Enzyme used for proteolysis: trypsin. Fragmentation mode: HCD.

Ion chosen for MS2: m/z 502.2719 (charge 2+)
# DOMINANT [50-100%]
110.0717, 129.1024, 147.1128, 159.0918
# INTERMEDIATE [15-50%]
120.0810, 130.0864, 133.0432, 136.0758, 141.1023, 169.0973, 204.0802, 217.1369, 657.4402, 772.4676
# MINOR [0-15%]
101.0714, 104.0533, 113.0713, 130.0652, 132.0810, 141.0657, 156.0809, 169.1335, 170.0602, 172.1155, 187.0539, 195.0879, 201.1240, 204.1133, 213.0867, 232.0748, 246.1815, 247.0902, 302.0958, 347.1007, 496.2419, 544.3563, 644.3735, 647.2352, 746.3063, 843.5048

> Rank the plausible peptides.
C[+57.0215]ADLIRGAK
How sure: secure, 99%

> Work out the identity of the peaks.
129.1024 (y1-H2O), 130.0864 (y1-NH3), 133.0432 (a1), 147.1128 (y1), 201.1240 (y2-NH3), 204.0802 (a2), 232.0748 (b2), 347.1007 (b3), 544.3563 (y5), 657.4402 (y6), 772.4676 (y7), 843.5048 (y8)

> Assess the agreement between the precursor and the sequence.
Theoretical m/z 502.2713; mass error +1.2 ppm.